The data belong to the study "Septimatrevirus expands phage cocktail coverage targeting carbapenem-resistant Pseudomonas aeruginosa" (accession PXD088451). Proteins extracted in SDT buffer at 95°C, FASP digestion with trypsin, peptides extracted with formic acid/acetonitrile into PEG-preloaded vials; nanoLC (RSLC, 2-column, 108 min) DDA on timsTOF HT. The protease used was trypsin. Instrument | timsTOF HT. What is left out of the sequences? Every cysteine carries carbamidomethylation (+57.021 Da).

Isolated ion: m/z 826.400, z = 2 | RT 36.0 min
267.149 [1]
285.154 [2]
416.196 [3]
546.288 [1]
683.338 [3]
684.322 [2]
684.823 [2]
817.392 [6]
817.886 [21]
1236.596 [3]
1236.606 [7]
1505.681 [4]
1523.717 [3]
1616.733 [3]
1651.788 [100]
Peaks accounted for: 546.288 y5+ | 1236.596 y11+ | 684.322 y12++ | 1523.717 y14+ | 285.154 b3+ | 416.196 b4+ | 1505.681 b14+ | 817.392 p-H2O++ | 817.886 p-NH3++ | 1651.788 p+ | 684.823 y12++ isotope
Possible peptides:
- QGVMPAQQEHLGNDK (prob. 0.90)
Modifications: none | Theoretical neutral mass: 1650.7784 Da | Intensity explained: 92% | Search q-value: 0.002 | Order taken from the database: G2-V3, P5-H10, L11-D14